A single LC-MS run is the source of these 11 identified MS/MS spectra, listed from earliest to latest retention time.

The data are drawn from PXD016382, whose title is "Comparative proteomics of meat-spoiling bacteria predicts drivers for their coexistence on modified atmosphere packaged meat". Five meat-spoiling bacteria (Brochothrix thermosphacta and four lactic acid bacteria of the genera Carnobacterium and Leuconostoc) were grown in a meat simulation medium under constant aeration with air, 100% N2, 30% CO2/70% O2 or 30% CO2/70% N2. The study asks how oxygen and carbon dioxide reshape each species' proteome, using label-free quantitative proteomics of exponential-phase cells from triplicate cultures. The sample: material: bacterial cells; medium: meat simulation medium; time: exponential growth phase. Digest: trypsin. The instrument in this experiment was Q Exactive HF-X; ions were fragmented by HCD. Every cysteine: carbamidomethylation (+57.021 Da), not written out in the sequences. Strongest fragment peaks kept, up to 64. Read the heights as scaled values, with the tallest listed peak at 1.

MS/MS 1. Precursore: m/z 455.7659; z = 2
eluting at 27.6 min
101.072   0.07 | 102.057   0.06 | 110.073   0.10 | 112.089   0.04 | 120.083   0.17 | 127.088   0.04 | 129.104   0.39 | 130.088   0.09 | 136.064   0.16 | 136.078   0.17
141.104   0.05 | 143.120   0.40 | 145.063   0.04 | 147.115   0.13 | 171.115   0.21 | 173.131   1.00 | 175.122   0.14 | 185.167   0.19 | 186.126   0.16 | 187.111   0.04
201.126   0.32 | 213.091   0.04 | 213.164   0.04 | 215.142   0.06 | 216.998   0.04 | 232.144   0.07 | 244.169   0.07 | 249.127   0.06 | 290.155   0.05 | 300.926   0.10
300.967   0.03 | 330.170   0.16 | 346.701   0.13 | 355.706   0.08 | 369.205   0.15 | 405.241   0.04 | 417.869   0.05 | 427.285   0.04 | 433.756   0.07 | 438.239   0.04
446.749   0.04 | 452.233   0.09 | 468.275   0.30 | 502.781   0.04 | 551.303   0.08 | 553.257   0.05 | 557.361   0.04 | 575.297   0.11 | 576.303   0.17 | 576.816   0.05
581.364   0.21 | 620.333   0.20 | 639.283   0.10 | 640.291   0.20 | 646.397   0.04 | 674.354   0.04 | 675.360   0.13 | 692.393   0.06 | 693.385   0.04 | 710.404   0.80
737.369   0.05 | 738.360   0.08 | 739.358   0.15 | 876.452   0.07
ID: TVEIVHGR (99%)
Chemical formula: C39H67N13O12
Mass error: +15.4 ppm
Share of listed intensity explained: 46%
Bonds covered: 7 of 7
Protein: 4-hydroxy-tetrahydrodipicolinate synthase (dapA, A0AAW9JYF3)
Peak annotations: 175.122 is y1; 232.144 is y2; 369.205 is y3; 468.275 is y4; 581.364 is y5; 710.404 is y6; 355.706 is y6++; 405.241 is y7++; 201.126 is b2; 330.170 is b3; 692.393 is y6-H2O; 346.701 is y6-H2O++; 173.131 is a2; 185.167 is internal IV-CO; 213.164 is internal IV; 102.057 is imm(E); 110.073 is imm(H); 112.089 is imm(R-NH3)

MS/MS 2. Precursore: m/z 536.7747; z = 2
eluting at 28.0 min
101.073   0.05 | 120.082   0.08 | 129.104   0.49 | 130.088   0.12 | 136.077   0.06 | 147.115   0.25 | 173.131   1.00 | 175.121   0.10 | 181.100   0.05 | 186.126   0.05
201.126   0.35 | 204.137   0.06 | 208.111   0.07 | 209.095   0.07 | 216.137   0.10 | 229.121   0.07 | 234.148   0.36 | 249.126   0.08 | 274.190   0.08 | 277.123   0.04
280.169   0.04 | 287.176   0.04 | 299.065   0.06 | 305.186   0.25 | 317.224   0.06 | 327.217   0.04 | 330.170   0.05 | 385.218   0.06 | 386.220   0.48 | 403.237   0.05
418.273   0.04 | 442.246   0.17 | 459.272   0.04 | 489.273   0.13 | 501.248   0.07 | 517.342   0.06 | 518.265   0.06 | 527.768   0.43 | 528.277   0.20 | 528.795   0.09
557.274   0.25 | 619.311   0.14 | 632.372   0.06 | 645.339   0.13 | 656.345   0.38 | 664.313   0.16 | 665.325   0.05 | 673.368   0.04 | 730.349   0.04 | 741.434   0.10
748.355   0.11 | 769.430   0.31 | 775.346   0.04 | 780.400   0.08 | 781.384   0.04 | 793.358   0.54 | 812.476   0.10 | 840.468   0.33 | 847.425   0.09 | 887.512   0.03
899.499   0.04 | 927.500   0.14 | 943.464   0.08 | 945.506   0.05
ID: QPVETDEVR (90%)
Chemical formula: C44H73N13O18
Mass error: +14.2 ppm
Share of listed intensity explained: 15%
Bonds covered: 7 of 8
Protein: Phosphomannomutase/phosphoglucomutase (RAK27_15555, A0AAW9K5Q0)
Peak annotations: 175.121 is y1; 274.190 is y2; 403.237 is y3; 518.265 is y4; 619.311 is y5; 748.355 is y6; 847.425 is y7; 385.218 is y3-H2O; 730.349 is y6-H2O; 208.111 is b2-H2O; 209.095 is b2-NH3; 101.073 is a1; 527.768 is p-H2O++
Another precursor seems to contribute: RAVNDVIASK, 2+, precursor 536.82. Ions: 147.115 is y1; 234.148 is y2; 305.186 is y3; 327.217 is b3; 418.273 is y4; 517.342 is y5; 632.372 is y6

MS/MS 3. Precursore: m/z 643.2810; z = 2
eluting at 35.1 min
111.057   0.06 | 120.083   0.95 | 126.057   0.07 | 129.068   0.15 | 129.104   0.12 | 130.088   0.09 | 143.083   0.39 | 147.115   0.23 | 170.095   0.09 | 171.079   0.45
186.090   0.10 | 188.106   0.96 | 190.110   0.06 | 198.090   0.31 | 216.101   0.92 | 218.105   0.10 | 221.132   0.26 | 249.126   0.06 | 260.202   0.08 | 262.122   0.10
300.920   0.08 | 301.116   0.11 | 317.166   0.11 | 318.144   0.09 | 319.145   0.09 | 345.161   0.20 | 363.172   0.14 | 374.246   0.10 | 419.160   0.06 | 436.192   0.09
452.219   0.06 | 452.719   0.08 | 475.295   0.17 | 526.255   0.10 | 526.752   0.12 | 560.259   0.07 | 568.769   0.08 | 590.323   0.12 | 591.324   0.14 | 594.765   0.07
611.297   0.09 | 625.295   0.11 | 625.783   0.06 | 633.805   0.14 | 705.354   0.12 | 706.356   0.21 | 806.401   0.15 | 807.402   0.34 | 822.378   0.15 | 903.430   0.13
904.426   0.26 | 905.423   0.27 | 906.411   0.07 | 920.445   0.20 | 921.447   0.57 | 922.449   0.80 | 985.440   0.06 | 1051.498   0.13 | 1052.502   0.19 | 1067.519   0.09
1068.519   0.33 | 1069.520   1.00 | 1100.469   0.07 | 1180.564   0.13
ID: ANDYSDALCEK (90%)
Chemical formula: C52H80N14O22S
Mass error: +14.2 ppm
Share of listed intensity explained: 8%
Bonds covered: 5 of 10
Protein: 1-propanol dehydrogenase PduQ (RAK27_04030, A0AAW9JT90)
Peak annotations: 147.115 is y1; 436.192 is y3; 822.378 is y7; 985.440 is y8; 1100.469 is y9; 186.090 is b2; 301.116 is b3; 129.104 is y1-H2O; 130.088 is y1-NH3; 419.160 is y3-NH3

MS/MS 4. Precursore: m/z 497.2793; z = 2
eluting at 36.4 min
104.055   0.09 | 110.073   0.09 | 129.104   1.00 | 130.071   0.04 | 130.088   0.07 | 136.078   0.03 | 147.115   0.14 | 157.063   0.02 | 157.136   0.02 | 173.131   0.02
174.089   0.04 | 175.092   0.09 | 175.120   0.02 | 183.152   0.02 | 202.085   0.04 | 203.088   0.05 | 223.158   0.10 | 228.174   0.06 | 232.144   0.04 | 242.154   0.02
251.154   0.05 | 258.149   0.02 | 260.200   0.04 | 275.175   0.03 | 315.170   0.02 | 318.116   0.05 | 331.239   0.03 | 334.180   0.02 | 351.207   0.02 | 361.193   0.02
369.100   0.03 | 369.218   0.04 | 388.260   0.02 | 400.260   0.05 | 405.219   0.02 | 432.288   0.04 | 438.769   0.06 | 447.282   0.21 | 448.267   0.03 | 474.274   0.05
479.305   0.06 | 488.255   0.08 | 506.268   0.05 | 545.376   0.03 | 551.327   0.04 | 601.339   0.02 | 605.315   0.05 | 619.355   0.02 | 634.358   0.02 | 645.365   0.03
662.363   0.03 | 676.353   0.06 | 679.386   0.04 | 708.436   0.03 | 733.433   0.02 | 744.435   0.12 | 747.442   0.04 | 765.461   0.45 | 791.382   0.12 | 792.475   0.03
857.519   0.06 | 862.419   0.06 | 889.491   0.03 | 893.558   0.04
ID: NSLQYLQK (90%)
Chemical formula: C44H72N12O14
Mass error: +15.0 ppm
Share of listed intensity explained: 35%
Bonds covered: 6 of 7
Protein: Aldehyde-alcohol dehydrogenase (adhE, A0AAW9JXB7)
Peak annotations: 147.115 is y1; 275.175 is y2; 388.260 is y3; 551.327 is y4; 679.386 is y5; 792.475 is y6; 202.085 is b2; 315.170 is b3; 129.104 is y1-H2O; 130.088 is y1-NH3; 258.149 is y2-NH3; 662.363 is y5-NH3; 174.089 is a2; 136.078 is imm(Y)
Another precursor seems to contribute: MADAMIEGR, 2+, precursor 497.24. Ions: 175.120 is y1; 203.088 is b2; 232.144 is y2; 318.116 is b3; 474.274 is y4; 605.315 is y5; 676.353 is y6; 791.382 is y7; 862.419 is y8

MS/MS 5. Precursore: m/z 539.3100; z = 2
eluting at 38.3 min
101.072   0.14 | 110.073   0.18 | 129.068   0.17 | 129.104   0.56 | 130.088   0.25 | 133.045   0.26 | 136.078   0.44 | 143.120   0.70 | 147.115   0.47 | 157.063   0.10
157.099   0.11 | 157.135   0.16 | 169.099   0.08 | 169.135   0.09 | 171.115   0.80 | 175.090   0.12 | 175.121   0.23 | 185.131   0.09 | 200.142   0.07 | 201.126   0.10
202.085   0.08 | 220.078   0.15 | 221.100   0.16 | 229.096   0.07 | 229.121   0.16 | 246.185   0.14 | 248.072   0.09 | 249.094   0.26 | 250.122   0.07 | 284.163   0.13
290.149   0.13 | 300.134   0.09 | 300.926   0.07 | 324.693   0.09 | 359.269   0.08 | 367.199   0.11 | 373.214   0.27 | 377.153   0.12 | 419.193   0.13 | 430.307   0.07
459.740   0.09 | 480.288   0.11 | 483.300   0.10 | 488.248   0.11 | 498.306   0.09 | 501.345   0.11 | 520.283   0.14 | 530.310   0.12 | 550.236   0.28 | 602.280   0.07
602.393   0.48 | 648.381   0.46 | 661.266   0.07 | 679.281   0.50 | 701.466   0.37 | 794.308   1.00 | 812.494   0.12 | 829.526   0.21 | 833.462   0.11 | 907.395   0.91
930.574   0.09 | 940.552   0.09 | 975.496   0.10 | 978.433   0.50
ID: M(ox)TQVTAALVK (99%)
Chemical formula: C46H84N12O15S
Mass error: +14.3 ppm
Share of listed intensity explained: 27%
Bonds covered: 9 of 9
Protein: Elongation factor Ts (tsf, A0AAW9JZS4)
Peak annotations: 147.115 is y1; 246.185 is y2; 359.269 is y3; 430.307 is y4; 501.345 is y5; 602.393 is y6; 701.466 is y7; 829.526 is y8; 930.574 is y9; 249.094 is b2; 377.153 is b3; 129.104 is y1-H2O; 130.088 is y1-NH3; 812.494 is y8-NH3; 221.100 is a2; 530.310 is p-H2O++; 101.072 is imm(Q)
Another precursor seems to contribute: VALDEMEDR, 2+, precursor 539.26. Ions: 171.115 is b2; 175.121 is y1; 290.149 is y2; 419.193 is y3; 550.236 is y4; 679.281 is y5; 794.308 is y6; 907.395 is y7; 978.433 is y8

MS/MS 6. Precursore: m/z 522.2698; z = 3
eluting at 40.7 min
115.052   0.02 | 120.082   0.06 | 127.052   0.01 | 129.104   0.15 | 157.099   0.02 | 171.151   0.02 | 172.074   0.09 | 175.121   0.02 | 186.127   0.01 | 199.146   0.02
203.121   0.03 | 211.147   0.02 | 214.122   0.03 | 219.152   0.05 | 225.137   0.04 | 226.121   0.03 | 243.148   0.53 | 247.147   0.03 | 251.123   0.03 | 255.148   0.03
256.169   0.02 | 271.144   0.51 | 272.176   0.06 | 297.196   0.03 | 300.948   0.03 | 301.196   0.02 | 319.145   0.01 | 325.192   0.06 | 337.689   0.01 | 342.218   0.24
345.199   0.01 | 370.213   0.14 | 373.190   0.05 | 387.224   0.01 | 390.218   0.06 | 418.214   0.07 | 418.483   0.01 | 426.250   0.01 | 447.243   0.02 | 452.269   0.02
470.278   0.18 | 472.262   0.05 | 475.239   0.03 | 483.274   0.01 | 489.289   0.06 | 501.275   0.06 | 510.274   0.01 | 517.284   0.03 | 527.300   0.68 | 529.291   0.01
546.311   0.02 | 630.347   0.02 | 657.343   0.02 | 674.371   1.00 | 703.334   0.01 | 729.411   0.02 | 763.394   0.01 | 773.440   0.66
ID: FMDKLAGVSDPEQK (90%)
Chemical formula: C68H109N17O23S
Mass error: +17.4 ppm
Share of listed intensity explained: 5%
Bonds covered: 4 of 13
Protein: GMP synthase [glutamine-hydrolyzing] (guaA, A0AAW9K3B7)
Peak annotations: 501.275 is y4; 703.334 is y6; 763.394 is b7; 475.239 is b9++; 373.190 is b7-H2O++; 251.123 is a2; 120.082 is imm(F)

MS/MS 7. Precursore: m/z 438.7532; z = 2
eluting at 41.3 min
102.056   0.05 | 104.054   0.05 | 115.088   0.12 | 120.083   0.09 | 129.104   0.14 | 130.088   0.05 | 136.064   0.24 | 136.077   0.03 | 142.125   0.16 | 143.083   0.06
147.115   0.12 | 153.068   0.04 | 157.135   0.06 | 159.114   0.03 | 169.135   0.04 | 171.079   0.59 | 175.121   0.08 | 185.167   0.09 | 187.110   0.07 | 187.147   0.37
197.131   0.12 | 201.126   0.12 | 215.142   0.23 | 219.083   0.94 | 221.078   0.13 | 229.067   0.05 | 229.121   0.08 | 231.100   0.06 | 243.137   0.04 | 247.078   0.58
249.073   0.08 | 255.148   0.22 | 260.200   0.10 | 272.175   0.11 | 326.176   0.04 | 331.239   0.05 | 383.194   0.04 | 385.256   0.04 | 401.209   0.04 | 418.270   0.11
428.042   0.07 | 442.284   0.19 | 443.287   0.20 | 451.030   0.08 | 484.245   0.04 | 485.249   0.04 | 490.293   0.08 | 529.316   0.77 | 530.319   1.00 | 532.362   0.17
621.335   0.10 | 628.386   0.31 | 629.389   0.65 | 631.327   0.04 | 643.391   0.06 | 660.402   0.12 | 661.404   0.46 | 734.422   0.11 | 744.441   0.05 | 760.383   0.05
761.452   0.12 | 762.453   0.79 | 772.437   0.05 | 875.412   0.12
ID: AALMTLEK (90%)
Chemical formula: C38H69N9O12S
Mass error: +15.1 ppm
Share of listed intensity explained: 8%
Bonds covered: 4 of 7
Protein: Sigma 54-interacting transcriptional regulator (RAK27_08320, A0AAW9JYE9)
Peak annotations: 147.115 is y1; 490.293 is y4; 621.335 is y5; 734.422 is y6; 143.083 is b2; 129.104 is y1-H2O; 130.088 is y1-NH3; 115.088 is a2; 102.056 is imm(E); 104.054 is imm(M)
Another precursor seems to contribute: ITELSALK, 2+, precursor 437.77. Ions: 215.142 is b2; 260.200 is y2; 331.239 is y3; 418.270 is y4; 660.402 is y6; 761.452 is y7

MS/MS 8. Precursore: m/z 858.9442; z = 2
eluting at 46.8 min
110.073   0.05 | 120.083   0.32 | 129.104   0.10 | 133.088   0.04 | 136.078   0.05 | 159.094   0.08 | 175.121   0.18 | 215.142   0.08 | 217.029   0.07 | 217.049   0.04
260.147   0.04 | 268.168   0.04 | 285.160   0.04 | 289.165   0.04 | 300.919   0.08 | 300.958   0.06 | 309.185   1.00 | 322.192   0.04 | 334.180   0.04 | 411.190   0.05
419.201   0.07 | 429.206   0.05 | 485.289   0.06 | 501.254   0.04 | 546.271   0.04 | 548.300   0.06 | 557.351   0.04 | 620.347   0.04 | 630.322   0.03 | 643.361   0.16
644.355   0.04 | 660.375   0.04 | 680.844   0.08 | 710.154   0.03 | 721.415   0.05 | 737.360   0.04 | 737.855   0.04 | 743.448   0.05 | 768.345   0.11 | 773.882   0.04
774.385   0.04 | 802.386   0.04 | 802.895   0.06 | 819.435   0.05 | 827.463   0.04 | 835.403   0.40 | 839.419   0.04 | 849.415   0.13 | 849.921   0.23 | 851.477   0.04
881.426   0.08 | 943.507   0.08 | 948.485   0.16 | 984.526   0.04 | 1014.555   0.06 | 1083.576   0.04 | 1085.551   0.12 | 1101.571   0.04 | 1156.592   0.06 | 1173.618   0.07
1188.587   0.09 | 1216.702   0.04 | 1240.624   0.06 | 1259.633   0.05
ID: IGWTASNHETANLFR (90%)
Chemical formula: C76H113N23O23
Mass error: +20.9 ppm
Share of listed intensity explained: 28%
Bonds covered: 9 of 14
Protein: Aminotransferase (RAK27_05955, A0AAW9K0Z6)
Peak annotations: 175.121 is y1; 322.192 is y2; 721.415 is y6; 1101.571 is y9; 1188.587 is y10; 1259.633 is y11; 630.322 is y11++; 680.844 is y12++; 773.882 is y13++; 802.386 is y14++; 849.415 is b8-H2O; 849.921 is p-H2O++; 110.073 is imm(H); 120.083 is imm(F); 159.094 is imm(W); 774.385 is y13++ 13C; 802.895 is y14++ 13C
Another precursor seems to contribute: EIADMAHLPEYAAER, 2+, precursor 858.41. Ions: 429.206 is b4; 768.345 is b7; 835.403 is y7; 881.426 is b8; 948.485 is y8; 1085.551 is y9; 1156.592 is y10

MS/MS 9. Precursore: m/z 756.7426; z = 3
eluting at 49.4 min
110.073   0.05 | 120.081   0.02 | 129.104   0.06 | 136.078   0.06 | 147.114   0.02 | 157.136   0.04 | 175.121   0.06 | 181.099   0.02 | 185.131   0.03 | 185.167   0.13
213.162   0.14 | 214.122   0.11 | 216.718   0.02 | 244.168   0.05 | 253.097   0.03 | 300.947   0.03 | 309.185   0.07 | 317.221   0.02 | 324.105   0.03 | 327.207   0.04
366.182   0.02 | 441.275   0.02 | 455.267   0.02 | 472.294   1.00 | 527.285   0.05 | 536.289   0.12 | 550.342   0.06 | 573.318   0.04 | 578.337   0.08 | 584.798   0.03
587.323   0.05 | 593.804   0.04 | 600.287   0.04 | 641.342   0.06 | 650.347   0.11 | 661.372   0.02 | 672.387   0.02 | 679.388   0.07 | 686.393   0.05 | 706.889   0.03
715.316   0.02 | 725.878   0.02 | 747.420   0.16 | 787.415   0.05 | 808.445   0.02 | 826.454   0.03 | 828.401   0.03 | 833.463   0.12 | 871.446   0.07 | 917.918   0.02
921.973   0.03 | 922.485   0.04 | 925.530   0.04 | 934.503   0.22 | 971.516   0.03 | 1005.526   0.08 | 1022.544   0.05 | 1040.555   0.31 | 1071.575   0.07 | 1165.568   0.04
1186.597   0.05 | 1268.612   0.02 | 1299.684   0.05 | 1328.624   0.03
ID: VNIVTPNGLVYDHNANMVVAK (90%)
Chemical formula: C100H162N28O30S
Mass error: +14.4 ppm
Share of listed intensity explained: 11%
Bonds covered: 7 of 20
Protein: ATP synthase epsilon chain (atpC, A0AAW9JPK5)
Peak annotations: 147.114 is y1; 317.221 is y3; 661.372 is y6; 871.446 is y16++; 921.973 is y17++; 971.516 is y18++; 214.122 is b2; 327.207 is b3; 129.104 is y1-H2O; 110.073 is imm(H); 136.078 is imm(Y)
Another precursor seems to contribute: VILDHTFVDPSLR, 2+, precursor 756.43. Ions: 175.121 is y1; 213.162 is b2; 441.275 is b4; 472.294 is y4; 578.337 is b5; 587.323 is y5; 679.388 is b6; 686.393 is y6; 826.454 is b7; 833.463 is y7; 925.530 is b8; 934.503 is y8; 1040.555 is b9; 1071.575 is y9; 1186.597 is y10; 1299.684 is y11

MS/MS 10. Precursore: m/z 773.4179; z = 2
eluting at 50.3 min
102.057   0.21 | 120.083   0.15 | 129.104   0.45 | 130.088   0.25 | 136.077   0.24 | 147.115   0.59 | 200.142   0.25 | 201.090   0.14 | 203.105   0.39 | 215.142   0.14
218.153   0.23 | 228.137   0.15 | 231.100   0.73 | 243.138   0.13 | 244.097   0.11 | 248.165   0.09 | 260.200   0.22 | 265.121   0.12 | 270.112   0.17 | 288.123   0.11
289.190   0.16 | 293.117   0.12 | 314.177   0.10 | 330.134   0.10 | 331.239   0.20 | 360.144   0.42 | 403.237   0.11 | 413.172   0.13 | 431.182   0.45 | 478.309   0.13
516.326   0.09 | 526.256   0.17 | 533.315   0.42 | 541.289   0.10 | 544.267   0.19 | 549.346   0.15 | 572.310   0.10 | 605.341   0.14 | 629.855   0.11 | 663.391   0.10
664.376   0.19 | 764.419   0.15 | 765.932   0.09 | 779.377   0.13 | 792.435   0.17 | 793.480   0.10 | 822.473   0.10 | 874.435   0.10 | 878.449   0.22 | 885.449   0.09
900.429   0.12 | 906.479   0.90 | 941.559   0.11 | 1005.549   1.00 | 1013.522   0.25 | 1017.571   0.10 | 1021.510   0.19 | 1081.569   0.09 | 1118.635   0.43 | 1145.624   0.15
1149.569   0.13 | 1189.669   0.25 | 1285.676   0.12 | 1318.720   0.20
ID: GTELGASHFIPFAAK (99%)
Chemical formula: C72H108N18O20
Mass error: +14.6 ppm
Share of listed intensity explained: 29%
Bonds covered: 9 of 14
Protein: Ribosomal RNA small subunit methyltransferase E (RAK27_05045, A0AAW9JQZ2)
Peak annotations: 147.115 is y1; 218.153 is y2; 289.190 is y3; 533.315 is y5; 793.480 is y7; 1017.571 is y9; 1145.624 is y11; 629.855 is y12++; 288.123 is b3; 900.429 is b9; 1013.522 is b10; 129.104 is y1-H2O; 130.088 is y1-NH3; 200.142 is y2-H2O; 270.112 is b3-H2O; 764.419 is p-H2O++; 102.057 is imm(E); 120.083 is imm(F)
Another precursor seems to contribute: NLDKAVDELTVISGQKPM(ox)ITK, 3+, precursor 772.77. Ions: 228.137 is b2; 248.165 is y2; 605.341 is y5; 885.449 is b8; 1005.549 is y9; 1118.635 is y10

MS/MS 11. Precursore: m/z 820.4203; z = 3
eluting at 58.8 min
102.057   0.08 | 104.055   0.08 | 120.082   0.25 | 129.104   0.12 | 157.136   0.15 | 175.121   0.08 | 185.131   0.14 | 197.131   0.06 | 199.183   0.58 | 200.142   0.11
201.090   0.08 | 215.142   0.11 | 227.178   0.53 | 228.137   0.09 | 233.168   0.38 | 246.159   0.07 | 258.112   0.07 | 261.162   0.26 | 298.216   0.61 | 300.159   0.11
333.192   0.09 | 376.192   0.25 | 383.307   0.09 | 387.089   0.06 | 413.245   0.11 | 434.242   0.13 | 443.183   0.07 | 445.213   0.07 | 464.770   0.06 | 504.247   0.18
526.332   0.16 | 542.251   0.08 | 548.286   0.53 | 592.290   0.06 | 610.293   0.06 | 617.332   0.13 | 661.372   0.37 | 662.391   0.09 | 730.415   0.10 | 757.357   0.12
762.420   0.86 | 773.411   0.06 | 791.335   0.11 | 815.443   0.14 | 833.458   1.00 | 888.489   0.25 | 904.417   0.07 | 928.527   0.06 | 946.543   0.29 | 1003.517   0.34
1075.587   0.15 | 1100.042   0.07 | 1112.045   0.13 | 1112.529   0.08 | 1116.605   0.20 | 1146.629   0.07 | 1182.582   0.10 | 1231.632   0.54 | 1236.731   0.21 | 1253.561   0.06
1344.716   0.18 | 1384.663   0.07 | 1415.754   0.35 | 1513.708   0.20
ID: IFDFSLSKEDMAEIATLNTGTR (99%)
Chemical formula: C107H171N27O37S
Mass error: +13.8 ppm
Share of listed intensity explained: 52%
Bonds covered: 14 of 21
Protein: Aldo/keto reductase (RAK27_15560, A0AAW9K955)
Peak annotations: 175.121 is y1; 333.192 is y3; 434.242 is y4; 548.286 is y5; 661.372 is y6; 762.420 is y7; 833.458 is y8; 946.543 is y9; 1075.587 is y10; 1146.629 is y11; 1100.042 is y20++; 261.162 is b2; 376.192 is b3; 610.293 is b5; 1182.582 is b10; 1384.663 is b12; 1513.708 is b13; 757.357 is b13++; 815.443 is y8-H2O; 928.527 is y9-H2O; 464.770 is y9-H2O++; 233.168 is a2; 157.136 is internal IA-CO; 185.131 is internal IA; 197.131 is internal TL-H2O; 200.142 is internal LN-CO; 201.090 is internal AE; 215.142 is internal TL; 228.137 is internal LN; 102.057 is imm(E); 104.055 is imm(M); 120.082 is imm(F)